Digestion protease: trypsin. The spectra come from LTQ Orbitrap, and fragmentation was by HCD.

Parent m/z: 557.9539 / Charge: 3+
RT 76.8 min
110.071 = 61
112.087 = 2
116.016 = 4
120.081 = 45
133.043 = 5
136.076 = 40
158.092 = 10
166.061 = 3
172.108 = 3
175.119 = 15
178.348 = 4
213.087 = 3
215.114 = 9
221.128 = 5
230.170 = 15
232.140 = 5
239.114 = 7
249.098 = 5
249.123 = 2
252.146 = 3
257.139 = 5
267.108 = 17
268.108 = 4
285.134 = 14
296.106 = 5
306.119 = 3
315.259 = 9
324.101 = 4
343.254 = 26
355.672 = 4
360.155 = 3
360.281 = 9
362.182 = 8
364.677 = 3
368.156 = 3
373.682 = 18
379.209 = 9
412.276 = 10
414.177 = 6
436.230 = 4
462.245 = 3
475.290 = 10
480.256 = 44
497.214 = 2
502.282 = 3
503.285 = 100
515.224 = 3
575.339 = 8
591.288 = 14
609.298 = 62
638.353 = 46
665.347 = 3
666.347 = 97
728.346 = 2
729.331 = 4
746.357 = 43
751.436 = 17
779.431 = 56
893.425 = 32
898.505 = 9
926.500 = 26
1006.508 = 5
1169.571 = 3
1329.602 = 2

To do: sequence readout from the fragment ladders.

The precursor ion (m/z 557.9539, charge 3+) has a neutral mass of 1670.840 Da.

y series, C-terminal residue first, counted from water plus a proton (19.018):
y1 175.119: +156.101 = R
y2 232.140: +57.021 = G
y3 379.209: +147.069 = F
y4 480.256: +101.047 = T
y5 609.298: +129.042 = E
y6 746.357: +137.059 = H
y7 893.425: +147.068 = F
y8 1006.508: +113.083 = L/I
y9 1169.571: +163.063 = Y
y10 1329.602: +160.031 = C(+57.02)
Going from the last y ion to the whole peptide (MH+): 342.25 = L/I with the terminal +229.16

In the b series, reading runs from the N-terminus and begins at a proton (1.007):
b1 343.254: +342.247 = L/I with the terminal +229.16
b2 503.285: +160.031 = C(+57.02)
b3 666.347: +163.062 = Y
b4 779.431: +113.084 = L/I
b5 926.500: +147.069 = F

So the match is (+229.16)-IC(+57.02)YIFHETFGR, and its mass works out to 1670.844 Da. The masses do not tell L from I, so that choice is not read from the ladders.

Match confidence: secure, 99%
Explained peaks:
| m/z | ion |
|---|---|
| 175.12 | y1 |
| 232.14 | y2 |
| 379.21 | y3 |
| 480.26 | y4 |
| 609.30 | y5 |
| 746.36 | y6 |
| 373.68 | y6²⁺ |
| 893.43 | y7 |
| 1006.51 | y8 |
| 1169.57 | y9 |
| 1329.60 | y10 |
| 343.25 | b1 |
| 503.29 | b2 |
| 666.35 | b3 |
| 779.43 | b4 |
| 926.50 | b5 |
| 158.09 | y1-NH3 |
| 215.11 | y2-NH3 |
| 362.18 | y3-NH3 |
| 462.25 | y4-H2O |
| 591.29 | y5-H2O |
| 728.35 | y6-H2O |
| 729.33 | y6-NH3 |
| 364.68 | y6-H2O²⁺ |
| 315.26 | a1 |
| 475.29 | a2 |
| 638.35 | a3 |
| 751.44 | a4 |
| 898.51 | a5 |
| 221.13 | int(TF-CO) |
| 239.11 | int(HE-CO) |
| 249.10 | int(HE-H2O) |
| 249.12 | int(TF) |
| 257.14 | int(FH-CO) |
| 267.11 | int(HE) |
| 285.13 | int(FH) |
| 296.11 | int(C(+57.02)Y-CO) |
| 324.10 | int(C(+57.02)Y) |
| 368.16 | int(HET) |
| 414.18 | int(FHE) |
| 515.22 | int(FHET) |
| 110.07 | H immonium |
| 112.09 | R-NH3 immonium |
| 120.08 | F immonium |
| 133.04 | C(cam) immonium |
| 136.08 | Y immonium |
| 230.17 | cleaved tag |